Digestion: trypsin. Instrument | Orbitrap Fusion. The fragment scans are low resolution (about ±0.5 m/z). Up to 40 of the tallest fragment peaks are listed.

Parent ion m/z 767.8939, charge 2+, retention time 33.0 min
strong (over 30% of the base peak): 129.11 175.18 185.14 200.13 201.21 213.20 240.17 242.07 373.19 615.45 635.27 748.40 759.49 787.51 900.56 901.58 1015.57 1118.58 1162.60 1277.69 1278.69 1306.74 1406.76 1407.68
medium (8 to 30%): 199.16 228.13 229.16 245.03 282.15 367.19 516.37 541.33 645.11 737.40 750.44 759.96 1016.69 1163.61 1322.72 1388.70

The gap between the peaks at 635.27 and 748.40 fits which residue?
The two peaks differ by 113.13; this matches leucine or isoleucine (L/I), residue mass 113.08.

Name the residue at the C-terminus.
Residue: arginine (R).

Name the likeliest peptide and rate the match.
KEDFDLGDVVLER
Certainty: firm

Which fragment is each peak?
y1 175.18; y4 516.37; y5 615.45; y7 787.51; y8 900.56; y9 1015.57; y10 1162.60; y11 1277.69; y12 1406.76; b3 373.19; b5 635.27; b6 748.40; b10 1118.58; y12-H2O 1388.70; b2-H2O 240.17; y8 isotope 901.58; y9 isotope 1016.69; y10 isotope 1163.61; y11 isotope 1278.69; y12 isotope 1407.68

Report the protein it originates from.
Lysine biosynthesis enzyme LysX (Nmar_1288, A9A1K5), residues 45 to 57.